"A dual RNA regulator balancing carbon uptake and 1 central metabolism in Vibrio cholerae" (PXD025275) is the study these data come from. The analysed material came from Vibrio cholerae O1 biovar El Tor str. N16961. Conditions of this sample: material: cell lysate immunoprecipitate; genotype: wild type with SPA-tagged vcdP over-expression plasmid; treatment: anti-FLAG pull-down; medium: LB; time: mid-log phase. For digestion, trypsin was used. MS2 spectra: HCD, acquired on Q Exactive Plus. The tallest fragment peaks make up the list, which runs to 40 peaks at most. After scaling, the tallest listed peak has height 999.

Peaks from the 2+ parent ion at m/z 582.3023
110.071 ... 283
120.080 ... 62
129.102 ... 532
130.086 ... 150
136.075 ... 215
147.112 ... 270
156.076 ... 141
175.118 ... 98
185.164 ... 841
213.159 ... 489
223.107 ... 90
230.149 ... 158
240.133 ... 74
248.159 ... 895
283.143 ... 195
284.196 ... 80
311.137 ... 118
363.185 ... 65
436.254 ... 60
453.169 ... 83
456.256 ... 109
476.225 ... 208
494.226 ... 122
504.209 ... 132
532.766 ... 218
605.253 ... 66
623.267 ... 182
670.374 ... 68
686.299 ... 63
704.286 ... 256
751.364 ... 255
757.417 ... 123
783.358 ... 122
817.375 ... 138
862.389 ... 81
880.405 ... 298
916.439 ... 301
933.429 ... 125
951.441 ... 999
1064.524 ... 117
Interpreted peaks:
y1 +K: 147.112
y2 +T: 248.159
y3 +D: 363.185
y4 +M: 494.226
y5 +E: 623.267
y6 +K: 751.364
y7 +E: 880.405
y8 +A: 951.441
y8^2: 476.225
y9 +L: 1064.524
y9^2: 532.766
b2 +VL: 213.159
b3 +A: 284.196
b6 +EKE: 670.374
b8 +MD: 916.439
y1-H2O: 129.102
y1-NH3: 130.086
y2-H2O: 230.149
y5-H2O: 605.253
y7-H2O: 862.389
y8-H2O: 933.429
a2: 185.164
internal-KEMD: 504.209
Possible sequences:
#1 VLAEKEMDTK, 0.99
Mods: none; Calculated mass: 1162.5904 Da; Intensity explained: 75%; Bond coverage: 9 of 9; Source protein: serine-type D-Ala-D-Ala carboxypeptidase (VC_0947, Q9KTF5); Taxon: Vibrio cholerae; Stretches of unproven order: none